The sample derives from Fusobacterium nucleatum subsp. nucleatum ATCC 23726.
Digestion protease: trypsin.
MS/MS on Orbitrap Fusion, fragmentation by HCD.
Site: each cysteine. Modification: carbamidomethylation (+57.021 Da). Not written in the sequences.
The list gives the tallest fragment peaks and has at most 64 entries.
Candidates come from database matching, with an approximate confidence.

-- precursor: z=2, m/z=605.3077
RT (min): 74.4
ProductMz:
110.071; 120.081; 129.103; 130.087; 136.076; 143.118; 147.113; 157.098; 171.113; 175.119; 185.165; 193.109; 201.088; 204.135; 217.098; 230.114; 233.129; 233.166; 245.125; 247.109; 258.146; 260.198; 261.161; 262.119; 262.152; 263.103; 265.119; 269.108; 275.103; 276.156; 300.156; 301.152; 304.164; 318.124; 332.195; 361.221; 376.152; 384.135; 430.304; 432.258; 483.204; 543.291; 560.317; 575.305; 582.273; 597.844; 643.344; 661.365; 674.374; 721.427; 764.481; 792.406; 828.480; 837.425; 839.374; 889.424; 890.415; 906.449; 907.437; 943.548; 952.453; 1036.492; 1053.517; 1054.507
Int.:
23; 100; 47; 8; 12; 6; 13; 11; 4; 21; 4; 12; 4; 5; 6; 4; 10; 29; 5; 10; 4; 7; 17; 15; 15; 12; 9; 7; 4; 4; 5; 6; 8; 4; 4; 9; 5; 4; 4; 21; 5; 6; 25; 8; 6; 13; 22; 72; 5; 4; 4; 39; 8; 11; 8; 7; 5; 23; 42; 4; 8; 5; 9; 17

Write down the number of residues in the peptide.
The peptide has 11 residues.

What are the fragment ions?
y1 +R at 175.119, y2 +S at 262.152, y3 +V at 361.221, y4 +A at 432.258, y5 +Q at 560.317, y6 +T at 661.365, y7 +M at 792.406, y8 +N at 906.449, y9 +F at 1053.517, b2 +GV at 157.098, b3 +F at 304.164, y2-NH3 at 245.125, y5-NH3 at 543.291, y8-NH3 at 889.424, y9-NH3 at 1036.492, a2 at 129.103, internal-AV-CO at 143.118, internal-AV at 171.113, internal-TQ at 230.114, internal-AVS at 258.146, internal-FN at 262.119, internal-TQA at 301.152, F immonium at 120.081

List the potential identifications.
GVFNMTQAVSR
Confidence: 99%

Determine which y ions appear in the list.
y1, y2, y3, y4, y5, y6, y7, y8 and y9.

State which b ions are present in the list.
b2 and b3.

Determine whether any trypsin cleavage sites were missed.
Missed cleavages: none.

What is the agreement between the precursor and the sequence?
The calculated value is m/z 605.3059, and the resulting error is +3.0 ppm.